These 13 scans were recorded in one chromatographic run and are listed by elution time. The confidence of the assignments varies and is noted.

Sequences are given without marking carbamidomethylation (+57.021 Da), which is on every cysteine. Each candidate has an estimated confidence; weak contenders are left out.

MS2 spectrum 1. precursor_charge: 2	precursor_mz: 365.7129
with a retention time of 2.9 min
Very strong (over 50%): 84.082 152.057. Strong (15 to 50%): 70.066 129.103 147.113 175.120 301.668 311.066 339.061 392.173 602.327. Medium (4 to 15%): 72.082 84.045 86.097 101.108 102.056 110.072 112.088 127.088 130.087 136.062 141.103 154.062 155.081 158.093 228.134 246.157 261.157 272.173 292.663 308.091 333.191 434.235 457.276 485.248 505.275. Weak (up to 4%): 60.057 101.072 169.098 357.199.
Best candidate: KPATSAR
Est. probability: 99%
Precursor error: -2.9 ppm | Explained intensity: 43% | Measured neutral mass: 729.411 Da
What each peak is: 84.08 -> K-NH3 immonium | 602.33 -> y6 | 70.07 -> P immonium | 175.12 -> y1 | 301.67 -> y6++ | 505.28 -> y5 | 112.09 -> R-NH3 immonium | 246.16 -> y2 | 434.24 -> y4 | 101.11 -> a1 | 158.09 -> y1-NH3 | 333.19 -> y3 | 292.66 -> y6-H2O++ | 357.20 -> precursor-NH3++

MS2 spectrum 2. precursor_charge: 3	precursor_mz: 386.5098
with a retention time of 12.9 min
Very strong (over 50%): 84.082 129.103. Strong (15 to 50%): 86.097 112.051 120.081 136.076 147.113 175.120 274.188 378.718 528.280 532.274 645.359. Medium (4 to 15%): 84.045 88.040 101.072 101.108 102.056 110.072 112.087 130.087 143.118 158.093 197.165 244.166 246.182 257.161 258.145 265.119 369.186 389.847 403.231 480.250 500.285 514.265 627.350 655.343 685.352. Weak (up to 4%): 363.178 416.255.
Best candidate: KM[Oxidation]ESDFEQK
Est. probability: 60%
Measured neutral mass: 1156.508 Da
What each peak is: 84.08 -> K-NH3 immonium | 129.10 -> y1-H2O | 147.11 -> y1 | 120.08 -> F immonium | 130.09 -> y1-NH3 | 84.05 -> E-H2O immonium | 102.06 -> E immonium | 257.16 -> y2-H2O | 101.11 -> a1 | 258.15 -> y2-NH3 | 101.07 -> Q immonium | 88.04 -> D immonium

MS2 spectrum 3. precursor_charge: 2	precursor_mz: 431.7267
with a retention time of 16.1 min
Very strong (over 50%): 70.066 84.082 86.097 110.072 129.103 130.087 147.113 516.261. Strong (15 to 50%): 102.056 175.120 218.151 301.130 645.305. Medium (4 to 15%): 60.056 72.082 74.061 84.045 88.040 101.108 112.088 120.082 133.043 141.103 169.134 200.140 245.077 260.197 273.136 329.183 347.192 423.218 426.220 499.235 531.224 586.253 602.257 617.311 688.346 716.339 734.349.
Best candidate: RLMDEAK
Est. probability: 95%
Precursor error: +1.2 ppm | Explained intensity: 72% | Measured neutral mass: 861.439 Da
What each peak is: 129.10 -> y1-H2O | 147.11 -> y1 | 84.08 -> K-NH3 immonium | 130.09 -> y1-NH3 | 516.26 -> b4 | 86.10 -> L/I immonium | 645.31 -> b5 | 218.15 -> y2 | 102.06 -> E immonium | 716.34 -> b6 | 329.18 -> y3-H2O | 688.35 -> a6 | 84.05 -> E-H2O immonium | 617.31 -> a5 | 112.09 -> R-NH3 immonium | 200.14 -> y2-H2O | 499.24 -> b4-NH3 | 101.11 -> K immonium | 88.04 -> D immonium | 347.19 -> y3 | 423.22 -> precursor-NH3++ | 245.08 -> internal-DE

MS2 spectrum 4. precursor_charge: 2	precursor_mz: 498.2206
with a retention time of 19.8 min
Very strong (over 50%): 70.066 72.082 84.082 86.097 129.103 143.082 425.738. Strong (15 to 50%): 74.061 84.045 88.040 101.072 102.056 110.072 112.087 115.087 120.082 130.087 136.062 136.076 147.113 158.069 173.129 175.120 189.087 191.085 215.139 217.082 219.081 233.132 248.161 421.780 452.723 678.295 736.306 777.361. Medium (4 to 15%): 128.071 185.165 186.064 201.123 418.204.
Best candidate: SMVDASEEK
Est. probability: 80%
Not ruled out: M[Oxidation]ADVSAEEK [5%]
The fragments do not clearly separate these candidates.
Measured neutral mass: 994.427 Da
What each peak is, taking the likeliest candidate: 84.08 -> K-NH3 immonium | 72.08 -> V immonium | 129.10 -> y1-H2O | 191.09 -> a2 | 147.11 -> y1 | 102.06 -> E immonium | 84.05 -> E-H2O immonium | 219.08 -> b2 | 130.09 -> y1-NH3 | 678.30 -> y6 | 777.36 -> y7 | 88.04 -> D immonium

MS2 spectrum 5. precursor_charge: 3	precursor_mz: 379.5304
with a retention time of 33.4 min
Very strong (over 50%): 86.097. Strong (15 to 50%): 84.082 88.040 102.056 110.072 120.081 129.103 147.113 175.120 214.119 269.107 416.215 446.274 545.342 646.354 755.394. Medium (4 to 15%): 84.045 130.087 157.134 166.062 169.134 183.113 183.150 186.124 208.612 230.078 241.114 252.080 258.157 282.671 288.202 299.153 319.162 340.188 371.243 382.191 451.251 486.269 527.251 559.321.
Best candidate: LMHPIEPGDK
Est. probability: 90%
Precursor error: -0.2 ppm | Explained intensity: 54% | Measured neutral mass: 1135.569 Da
What each peak is: 86.10 -> L/I immonium | 416.22 -> y4 | 110.07 -> H immonium | 102.06 -> E immonium | 84.08 -> K-NH3 immonium | 129.10 -> y1-H2O | 755.39 -> y7 | 147.11 -> y1 | 88.04 -> D immonium | 84.05 -> E-H2O immonium | 319.16 -> y3 | 382.19 -> b3 | 130.09 -> y1-NH3 | 208.61 -> y4++ | 527.25 -> y5-H2O | 340.19 -> internal-PIE

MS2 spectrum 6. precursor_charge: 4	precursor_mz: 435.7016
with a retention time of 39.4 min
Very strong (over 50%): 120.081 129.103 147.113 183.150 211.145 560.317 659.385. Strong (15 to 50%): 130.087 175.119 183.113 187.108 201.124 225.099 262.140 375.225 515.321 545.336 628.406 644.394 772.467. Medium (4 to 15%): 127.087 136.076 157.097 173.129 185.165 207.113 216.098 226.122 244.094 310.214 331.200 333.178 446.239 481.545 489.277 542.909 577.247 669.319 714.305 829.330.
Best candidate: LPSHSFEIDHEDADK
Est. probability: 99%
Precursor error: -1.5 ppm | Explained intensity: 44% | Measured neutral mass: 1738.777 Da
What each peak is: 183.15 -> a2 | 129.10 -> y1-H2O | 120.08 -> F immonium | 211.15 -> b2 | 147.11 -> y1 | 130.09 -> y1-NH3 | 262.14 -> y2 | 333.18 -> y3 | 829.33 -> y7 | 577.25 -> y5 | 714.31 -> y6 | 542.91 -> y14+++ | 481.55 -> y12+++

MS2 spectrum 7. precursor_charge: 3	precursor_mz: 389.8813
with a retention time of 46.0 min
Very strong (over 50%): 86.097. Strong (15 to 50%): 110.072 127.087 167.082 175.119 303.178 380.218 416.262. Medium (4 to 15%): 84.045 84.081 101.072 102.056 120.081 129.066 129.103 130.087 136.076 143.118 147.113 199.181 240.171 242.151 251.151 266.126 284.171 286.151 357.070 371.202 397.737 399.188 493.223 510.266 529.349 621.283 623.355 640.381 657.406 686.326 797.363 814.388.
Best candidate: EMLHQIIQR
Est. probability: 99%
Precursor error: -0.8 ppm | Explained intensity: 59% | Measured neutral mass: 1166.622 Da
What each peak is: 86.10 -> L/I immonium | 110.07 -> H immonium | 175.12 -> y1 | 303.18 -> y2 | 416.26 -> y3 | 84.05 -> E-H2O immonium | 657.41 -> y5 | 397.74 -> y6++ | 251.15 -> internal-LH | 621.28 -> b5-H2O | 101.07 -> Q immonium | 286.15 -> y2-NH3 | 529.35 -> y4 | 102.06 -> a1 | 493.22 -> b4-H2O | 242.15 -> internal-QI | 640.38 -> y5-NH3 | 266.13 -> internal-HQ

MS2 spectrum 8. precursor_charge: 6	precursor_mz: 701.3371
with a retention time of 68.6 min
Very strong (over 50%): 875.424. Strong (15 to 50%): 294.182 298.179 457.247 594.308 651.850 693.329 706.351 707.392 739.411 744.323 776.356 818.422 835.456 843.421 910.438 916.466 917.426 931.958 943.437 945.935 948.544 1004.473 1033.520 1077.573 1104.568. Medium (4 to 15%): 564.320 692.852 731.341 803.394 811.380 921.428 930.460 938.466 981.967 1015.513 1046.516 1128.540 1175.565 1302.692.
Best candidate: NTVHDQEHIM[Oxidation]EHLEGVINKPEAEM[Oxidation]SPQELQLHYFK
Est. probability: 90%
Precursor error: -1.1 ppm | Explained intensity: 35% | Measured neutral mass: 4201.979 Da
What each peak is: 835.46 -> y6 | 594.31 -> y4 | 1077.57 -> y8 | 707.39 -> y5 | 948.54 -> y7 | 457.25 -> y3 | 651.85 -> y10++ | 943.44 -> b16++ | 818.42 -> y6-NH3 | 744.32 -> b12++ | 294.18 -> y2 | 981.97 -> y16++ | 1302.69 -> y10

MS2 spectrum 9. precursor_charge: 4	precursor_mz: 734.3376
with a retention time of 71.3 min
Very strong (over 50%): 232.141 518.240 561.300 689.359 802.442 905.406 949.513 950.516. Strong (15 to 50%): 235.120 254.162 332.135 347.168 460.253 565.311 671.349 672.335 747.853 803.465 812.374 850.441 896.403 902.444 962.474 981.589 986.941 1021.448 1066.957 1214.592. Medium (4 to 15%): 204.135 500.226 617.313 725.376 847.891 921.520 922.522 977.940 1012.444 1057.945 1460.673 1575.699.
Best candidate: HPDGVASVSFRDPEEADYCIQTLDGR
Est. probability: 90%
Precursor error: -1.3 ppm | Explained intensity: 57% | Measured neutral mass: 2933.321 Da
What each peak is: 689.36 -> y6 | 905.41 -> b17++ | 561.30 -> y5 | 802.44 -> y7 | 232.14 -> y2 | 896.40 -> b17-H2O++ | 235.12 -> b2 | 672.34 -> y6-NH3 | 962.47 -> y8 | 986.94 -> b18++ | 812.37 -> b15++ | 460.25 -> y4 | 332.14 -> b3-H2O | 671.35 -> y6-H2O | 347.17 -> y3 | 1066.96 -> b19++ | 747.85 -> b14++ | 847.89 -> b16++ | 1057.95 -> b19-H2O++ | 977.94 -> b18-H2O++

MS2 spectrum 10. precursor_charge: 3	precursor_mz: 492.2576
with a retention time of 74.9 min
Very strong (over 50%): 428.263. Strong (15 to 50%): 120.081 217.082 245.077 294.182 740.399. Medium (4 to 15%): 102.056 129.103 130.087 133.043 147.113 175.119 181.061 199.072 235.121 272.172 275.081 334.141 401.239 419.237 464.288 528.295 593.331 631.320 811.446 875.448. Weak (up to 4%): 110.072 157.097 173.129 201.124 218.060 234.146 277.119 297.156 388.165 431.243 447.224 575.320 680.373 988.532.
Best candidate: VGGCLLSLM[Oxidation]PHFK
Est. probability: 99%
Precursor error: +2.5 ppm | Explained intensity: 28% | Measured neutral mass: 1473.751 Da
What each peak is: 120.08 -> F immonium | 294.18 -> y2 | 528.30 -> y4 | 147.11 -> y1 | 129.10 -> a2 | 275.08 -> internal-GGC | 875.45 -> y7 | 130.09 -> y1-NH3 | 811.45 -> y7-CH4SO | 133.04 -> C(cam) immonium | 388.17 -> internal-GGCL | 988.53 -> y8 | 157.10 -> b2 | 431.24 -> y3 | 110.07 -> H immonium

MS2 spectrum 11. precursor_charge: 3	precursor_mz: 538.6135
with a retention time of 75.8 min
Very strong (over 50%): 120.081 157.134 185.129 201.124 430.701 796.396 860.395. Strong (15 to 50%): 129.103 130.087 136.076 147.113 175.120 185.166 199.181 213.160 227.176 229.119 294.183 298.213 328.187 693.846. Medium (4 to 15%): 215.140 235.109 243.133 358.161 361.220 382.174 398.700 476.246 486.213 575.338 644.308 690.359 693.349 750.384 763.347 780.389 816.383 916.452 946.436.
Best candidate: LQEVEVPEDFGPVR
Est. probability: 90%
Precursor error: +5.6 ppm | Explained intensity: 13% | Measured neutral mass: 1612.819 Da
What each peak is: 120.08 -> F immonium | 175.12 -> y1 | 690.36 -> y6 | 575.34 -> y5 | 916.45 -> y8

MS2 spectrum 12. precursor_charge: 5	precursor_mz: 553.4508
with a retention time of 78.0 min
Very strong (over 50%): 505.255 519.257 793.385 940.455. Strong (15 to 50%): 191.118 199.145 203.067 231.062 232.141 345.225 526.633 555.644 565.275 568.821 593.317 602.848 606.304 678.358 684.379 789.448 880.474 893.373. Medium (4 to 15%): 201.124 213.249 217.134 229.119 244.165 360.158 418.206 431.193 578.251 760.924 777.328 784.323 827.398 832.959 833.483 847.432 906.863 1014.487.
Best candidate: VVAFWM[Oxidation]EHSHDQEHGGFFTCLGR
Est. probability: 90%
Precursor error: +2.1 ppm | Explained intensity: 19% | Measured neutral mass: 2762.218 Da
What each peak is: 505.26 -> y4 | 345.23 -> y3 | 232.14 -> y2 | 199.15 -> b2 | 606.30 -> y5 | 1014.49 -> y9

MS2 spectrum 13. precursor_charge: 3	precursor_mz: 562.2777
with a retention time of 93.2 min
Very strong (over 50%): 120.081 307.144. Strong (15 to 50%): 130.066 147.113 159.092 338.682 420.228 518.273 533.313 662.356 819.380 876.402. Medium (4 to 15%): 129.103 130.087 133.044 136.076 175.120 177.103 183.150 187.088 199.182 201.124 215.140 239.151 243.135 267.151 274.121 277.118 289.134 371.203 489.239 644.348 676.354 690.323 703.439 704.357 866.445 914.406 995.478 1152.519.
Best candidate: VRDFWDGFEIICK
Est. probability: 99%
Precursor error: +2.0 ppm | Explained intensity: 79% | Measured neutral mass: 1683.811 Da
What each peak is: 120.08 -> F immonium | 307.14 -> y2 | 876.40 -> b7 | 159.09 -> W immonium | 420.23 -> y3 | 662.36 -> y5 | 533.31 -> y4 | 518.27 -> b4 | 819.38 -> b6 | 147.11 -> y1 | 129.10 -> y1-H2O | 177.10 -> b3-H2O++ | 274.12 -> internal-IC | 371.20 -> b3 | 215.14 -> internal-EI-CO | 239.15 -> b2-NH3 | 644.35 -> y5-H2O | 866.45 -> y7 | 130.09 -> y1-NH3 | 704.36 -> b5 | 277.12 -> internal-FE | 133.04 -> C(cam) immonium | 243.14 -> internal-EI | 289.13 -> y2-H2O | 676.35 -> a5 | 1152.52 -> b9

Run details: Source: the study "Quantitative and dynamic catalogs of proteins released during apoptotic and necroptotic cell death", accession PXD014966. Sampled organism(s): Homo sapiens. The study maps proteins released by human myeloid cells undergoing TNF-induced apoptosis or necroptosis using label-free proteomics in time-course experiments. These runs are total proteomes of cells treated with vehicle, a caspase inhibitor, or TNF plus a SMAC mimetic for 1 to 7 hours. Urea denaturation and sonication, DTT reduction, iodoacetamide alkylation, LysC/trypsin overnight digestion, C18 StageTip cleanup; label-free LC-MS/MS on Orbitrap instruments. Recorded for this sample: time: 7 h; method: label-free. The protease here was trypsin. Fragmentation was carried out by HCD.